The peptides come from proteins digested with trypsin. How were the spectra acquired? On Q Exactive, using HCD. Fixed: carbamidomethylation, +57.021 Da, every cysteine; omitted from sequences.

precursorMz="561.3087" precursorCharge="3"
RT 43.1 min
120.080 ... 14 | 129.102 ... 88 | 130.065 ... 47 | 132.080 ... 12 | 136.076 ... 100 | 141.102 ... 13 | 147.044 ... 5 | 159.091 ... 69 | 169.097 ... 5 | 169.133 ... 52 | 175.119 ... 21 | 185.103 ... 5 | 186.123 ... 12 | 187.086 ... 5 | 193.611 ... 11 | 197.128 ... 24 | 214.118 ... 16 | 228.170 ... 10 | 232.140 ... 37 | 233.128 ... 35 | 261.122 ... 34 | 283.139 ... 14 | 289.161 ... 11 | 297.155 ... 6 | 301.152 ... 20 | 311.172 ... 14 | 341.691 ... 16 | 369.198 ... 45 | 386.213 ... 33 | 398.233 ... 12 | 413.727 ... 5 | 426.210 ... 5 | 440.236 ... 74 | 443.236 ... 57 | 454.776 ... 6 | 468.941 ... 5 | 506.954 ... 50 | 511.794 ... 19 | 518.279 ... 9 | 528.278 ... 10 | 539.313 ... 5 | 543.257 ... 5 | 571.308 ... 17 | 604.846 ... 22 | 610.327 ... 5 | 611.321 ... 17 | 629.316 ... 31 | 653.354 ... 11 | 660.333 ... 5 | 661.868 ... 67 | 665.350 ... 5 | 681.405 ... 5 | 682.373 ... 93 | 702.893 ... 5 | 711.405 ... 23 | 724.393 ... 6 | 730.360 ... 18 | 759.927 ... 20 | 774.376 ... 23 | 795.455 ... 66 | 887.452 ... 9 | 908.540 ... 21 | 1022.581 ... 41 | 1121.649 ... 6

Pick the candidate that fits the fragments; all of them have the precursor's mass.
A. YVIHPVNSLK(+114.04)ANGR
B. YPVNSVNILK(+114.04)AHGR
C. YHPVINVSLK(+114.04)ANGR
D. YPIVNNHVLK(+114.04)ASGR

YPVNSVNILK(+114.04)AHGR, choice B. Per candidate, the matched b and y ions number 4 for A, 22 for B, 4 for C and 6 for D.

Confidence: 99%
Peak identities:
m/z 136.076: immonium Y
m/z 169.133: int(PV-CO)
m/z 175.119: y1
m/z 185.103: y3²⁺
m/z 186.123: int(VN-CO)
m/z 197.128: int(PV)
m/z 214.118: int(VN)
m/z 232.140: y2
m/z 233.128: a2
m/z 261.122: b2
m/z 283.139: int(VNS-H2O)
m/z 301.152: int(VNS)
m/z 311.172: int(PVN)
m/z 341.691: y5²⁺
m/z 369.198: y3
m/z 398.233: y6²⁺
m/z 440.236: y4
m/z 454.776: y7²⁺
m/z 506.954: y13³⁺
m/z 511.794: y8²⁺
m/z 543.257: b5-H2O
m/z 604.846: y10²⁺
m/z 653.354: y11-NH3²⁺
m/z 660.333: b6
m/z 661.868: y11²⁺
m/z 665.350: y5-NH3
m/z 682.373: y5
m/z 702.893: y12-NH3²⁺
m/z 711.405: y12²⁺
m/z 759.927: y13²⁺
m/z 774.376: b7
m/z 795.455: y6
m/z 887.452: b8
m/z 908.540: y7
m/z 1022.581: y8
m/z 1121.649: y9